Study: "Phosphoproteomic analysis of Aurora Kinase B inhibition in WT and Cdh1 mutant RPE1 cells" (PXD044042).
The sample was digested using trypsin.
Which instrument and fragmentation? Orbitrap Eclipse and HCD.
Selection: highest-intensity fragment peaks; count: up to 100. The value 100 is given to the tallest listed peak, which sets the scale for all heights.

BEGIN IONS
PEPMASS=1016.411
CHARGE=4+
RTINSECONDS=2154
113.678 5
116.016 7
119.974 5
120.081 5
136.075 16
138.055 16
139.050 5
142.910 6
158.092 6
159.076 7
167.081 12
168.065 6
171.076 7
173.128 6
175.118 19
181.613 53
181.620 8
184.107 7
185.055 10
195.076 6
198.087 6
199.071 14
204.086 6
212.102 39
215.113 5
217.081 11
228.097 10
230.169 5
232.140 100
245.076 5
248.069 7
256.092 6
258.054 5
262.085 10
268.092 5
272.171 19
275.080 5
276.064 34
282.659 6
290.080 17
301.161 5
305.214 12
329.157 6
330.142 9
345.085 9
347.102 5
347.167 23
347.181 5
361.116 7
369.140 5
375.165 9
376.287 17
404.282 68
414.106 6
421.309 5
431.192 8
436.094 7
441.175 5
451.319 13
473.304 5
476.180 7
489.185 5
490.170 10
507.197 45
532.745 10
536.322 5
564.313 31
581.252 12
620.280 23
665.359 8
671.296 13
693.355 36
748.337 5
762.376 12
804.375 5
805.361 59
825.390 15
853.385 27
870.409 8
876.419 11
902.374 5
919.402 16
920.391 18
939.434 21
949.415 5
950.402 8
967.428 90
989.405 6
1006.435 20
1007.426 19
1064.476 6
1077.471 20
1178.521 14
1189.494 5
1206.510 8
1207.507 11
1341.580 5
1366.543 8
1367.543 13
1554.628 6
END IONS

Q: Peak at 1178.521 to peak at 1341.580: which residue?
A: Gap of 163.059 observed, consistent with residue mass 163.063 for tyrosine (Y).

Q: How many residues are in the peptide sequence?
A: The peptide is 33 residues long.

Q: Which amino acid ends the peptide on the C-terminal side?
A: Arginine (R)

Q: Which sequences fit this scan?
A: [+304.2071]-VC[+57.0215]EC[+57.0215]NPNYTGSAC[+57.0215]DC[+57.0215]SLDTSTC[+57.0215]EASNGQIC[+57.0215]N[+0.9840]GR
Match probability: 0.99

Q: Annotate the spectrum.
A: 232.14 y(2) | 967.43 b(5) | 404.28 b(1) | 805.36 y(7) | 507.20 y(4) | 212.10 internal NP | 693.36 b(3) | 276.06 internal C[+57.0215]D | 564.31 b(2) | 853.39 b(4) | 347.17 y(3) | 620.28 y(5) | 939.43 a(5) | 1077.47 y(10) | 1006.44 y(9) | 175.12 y(1) | 290.08 internal C[+57.0215]E | 376.29 a(1) | 136.08 imm. Y | 919.40 y(8) | 825.39 a(4) | 199.07 internal DT-H2O | 1178.52 b(7) | 305.21 cleaved tag | 217.08 internal DT | 1207.51 y(11) iso1 | 490.17 y(4)-NH3 | 262.09 internal TC[+57.0215] | 330.14 y(3)-NH3 | 375.17 internal PNY | 665.36 a(3) | 950.40 b(5)-NH3 | 1206.51 y(11) | 1366.54 y(12) | 248.07 internal C[+57.0215]S | 361.12 internal C[+57.0215]EA | 436.09 internal C[+57.0215]DC[+57.0215] | 159.08 internal TG | 184.11 internal NP-CO | 476.18 internal DC[+57.0215]SL | 1554.63 y(14) | 1064.48 b(6) | 158.09 y(1)-NH3 | 329.16 y(3)-H2O | 989.41 y(9)-NH3 | 949.42 b(5)-H2O | 275.08 internal C[+57.0215]N | 748.34 y(6) | 536.32 a(2) | 1341.58 b(8) | 215.11 y(2)-NH3 | 347.10 internal AC[+57.0215]D | 902.37 y(8)-NH3 | 1189.49 y(11)-NH3 | 489.19 y(4)-H2O

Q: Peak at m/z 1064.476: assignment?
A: It is b(6) at m/z 1064.476: the first 6 residues (VCECNP), charge 1+.